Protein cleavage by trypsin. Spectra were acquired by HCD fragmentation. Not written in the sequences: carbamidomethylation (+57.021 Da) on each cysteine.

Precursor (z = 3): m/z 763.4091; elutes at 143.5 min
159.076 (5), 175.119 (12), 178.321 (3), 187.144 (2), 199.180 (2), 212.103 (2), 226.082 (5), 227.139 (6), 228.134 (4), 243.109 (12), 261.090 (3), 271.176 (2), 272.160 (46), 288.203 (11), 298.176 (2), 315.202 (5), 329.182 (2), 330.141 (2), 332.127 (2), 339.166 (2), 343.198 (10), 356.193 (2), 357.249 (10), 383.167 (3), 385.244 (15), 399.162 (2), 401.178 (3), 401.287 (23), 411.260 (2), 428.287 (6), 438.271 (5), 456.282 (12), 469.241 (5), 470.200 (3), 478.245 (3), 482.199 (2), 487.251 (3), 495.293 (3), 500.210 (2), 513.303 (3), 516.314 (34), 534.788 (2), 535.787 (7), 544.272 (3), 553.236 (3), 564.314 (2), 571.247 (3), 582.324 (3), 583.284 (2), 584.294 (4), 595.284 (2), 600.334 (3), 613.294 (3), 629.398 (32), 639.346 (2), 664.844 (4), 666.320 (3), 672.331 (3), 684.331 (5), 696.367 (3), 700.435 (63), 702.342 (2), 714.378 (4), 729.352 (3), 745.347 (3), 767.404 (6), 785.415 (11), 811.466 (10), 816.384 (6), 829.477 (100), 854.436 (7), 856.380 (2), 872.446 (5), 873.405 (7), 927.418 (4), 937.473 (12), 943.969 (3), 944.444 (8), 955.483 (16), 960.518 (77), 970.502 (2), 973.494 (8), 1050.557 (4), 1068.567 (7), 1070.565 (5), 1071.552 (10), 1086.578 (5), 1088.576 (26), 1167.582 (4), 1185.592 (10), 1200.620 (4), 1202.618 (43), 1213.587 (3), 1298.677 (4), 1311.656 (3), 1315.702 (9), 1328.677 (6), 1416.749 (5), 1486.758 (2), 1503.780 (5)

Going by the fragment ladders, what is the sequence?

Precursor neutral mass is 2287.205 Da (m/z 763.4091, charge state 3+).

y series, C-terminal end first, starting from the mass of water plus a proton (19.018):
y1 175.119: +156.101 = R
y2 288.203: +113.084 = L/I
y3 401.287: +113.084 = L/I
y4 516.314: +115.027 = D
y5 629.398: +113.084 = L/I
y6 700.435: +71.037 = A
y7 829.477: +129.042 = E
y8 960.518: +131.041 = M
y9 1088.576: +128.058 = Q
y10 1202.618: +114.042 = N
y11 1315.702: +113.084 = L/I
y12 1416.749: +101.047 = T
y13 1503.780: +87.031 = S
From: last y ion; to: whole peptide (MH+); difference: 784.43 = a stretch that the mass alone does not identify

b series (read from the N-terminus; start 1.007, a proton):
b2 159.076: +158.069 = possibly A + S, or G + T (order not shown)
b3 272.160: +113.084 = L/I
b4 385.244: +113.084 = L/I
b5 456.282: +71.038 = A
b6 513.303: +57.021 = G
b7 600.334: +87.031 = S
b? 714.378: +114.044 = maybe N, or G + G
b? 785.415: +71.037 = A
b? 872.446: +87.031 = S
b? 973.494: +101.048 = T
b? 1086.578: +113.084 = L/I
b? 1200.620: +114.042 = N
b? 1328.677: +128.057 = Q

What the steps support is (158.069 Da)LLAGS(114.044 Da)ASTLNQMEALDLLR; they leave the rest open. Leu and Ile weigh the same, so both are written L.

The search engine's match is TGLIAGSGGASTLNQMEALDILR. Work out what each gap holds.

The gap of 158.069 is TG, calculated 158.069.
The gap of 114.044 is GG, calculated 114.043.
Calculated mass 2287.184 Da; observed 2287.205 Da.

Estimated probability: 0.90
Fragment matches: {"175.119": "y1", "288.203": "y2", "401.287": "y3", "516.314": "y4", "629.398": "y5", "315.202": "y5^2+", "700.435": "y6", "829.477": "y7", "960.518": "y8", "1088.576": "y9", "1202.618": "y10", "1315.702": "y11", "1416.749": "y12", "1503.780": "y13", "159.076": "b2", "272.160": "b3", "385.244": "b4", "456.282": "b5", "513.303": "b6", "600.334": "b7", "714.378": "b9", "785.415": "b10", "872.446": "b11", "973.494": "b12", "1086.578": "b13", "1200.620": "b14", "1328.677": "b15", "271.176": "y2-17", "811.466": "y7-18", "1070.565": "y9-18", "1071.552": "y9-17", "535.787": "y9-18^2+", "1185.592": "y10-17", "1298.677": "y11-17", "1486.758": "y13-17", "943.969": "y19-17^2+", "438.271": "b5-18", "495.293": "b6-18", "582.324": "b7-18", "639.346": "b8-18", "696.367": "b9-18", "767.404": "b10-18", "854.436": "b11-18", "955.483": "b12-18", "1068.567": "b13-18", "1311.656": "b15-17", "357.249": "a4", "428.287": "a5", "228.134": "int(LN)", "243.109": "int(NQ)", "261.090": "int(ME)", "329.182": "int(TLN)", "332.127": "int(MEA)", "356.193": "int(LNQ)"}